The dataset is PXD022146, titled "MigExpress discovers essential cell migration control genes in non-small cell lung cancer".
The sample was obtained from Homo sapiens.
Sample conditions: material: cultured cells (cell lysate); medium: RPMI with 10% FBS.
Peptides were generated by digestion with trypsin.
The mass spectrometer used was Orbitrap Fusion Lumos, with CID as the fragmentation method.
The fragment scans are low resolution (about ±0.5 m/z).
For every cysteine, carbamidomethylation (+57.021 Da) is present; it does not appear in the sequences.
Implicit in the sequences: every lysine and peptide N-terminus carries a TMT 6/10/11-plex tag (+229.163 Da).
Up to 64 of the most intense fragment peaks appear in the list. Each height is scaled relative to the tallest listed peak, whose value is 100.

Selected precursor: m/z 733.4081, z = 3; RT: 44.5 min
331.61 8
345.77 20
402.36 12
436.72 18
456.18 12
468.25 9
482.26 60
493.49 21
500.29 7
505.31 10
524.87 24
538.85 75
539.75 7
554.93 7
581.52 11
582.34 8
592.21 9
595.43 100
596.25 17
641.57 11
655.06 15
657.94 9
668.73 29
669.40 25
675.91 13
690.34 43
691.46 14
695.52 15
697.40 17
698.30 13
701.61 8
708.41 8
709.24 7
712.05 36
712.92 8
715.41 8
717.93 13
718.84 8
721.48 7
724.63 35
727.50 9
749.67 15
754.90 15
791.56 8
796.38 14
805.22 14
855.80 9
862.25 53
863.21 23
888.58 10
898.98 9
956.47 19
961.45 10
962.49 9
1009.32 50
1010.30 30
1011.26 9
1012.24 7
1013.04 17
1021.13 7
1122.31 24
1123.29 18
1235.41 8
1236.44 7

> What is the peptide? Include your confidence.
LIPHLCILFGDSNSQVR, 99%

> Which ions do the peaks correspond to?
345.77 (b4++ or y6++) | 402.36 (b5++) | 456.18 (b2) | 482.26 (b6++) | 505.31 (y9++) | 538.85 (b7++) | 595.43 (b8++) | 668.73 (b9++) | 690.34 (b4) | 691.46 (b4 isotope) | 697.40 (b10++) | 727.50 (prec-H2O+++) | 754.90 (y13++ or b11++) | 805.22 (y7) | 855.80 (b13++) | 862.25 (y8) | 863.21 (y8 isotope) | 898.98 (b14++) | 1009.32 (y9) | 1010.30 (y9 isotope) | 1122.31 (y10) | 1123.29 (y10 isotope) | 1235.41 (y11) | 1236.44 (y11 isotope)

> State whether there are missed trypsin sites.
None.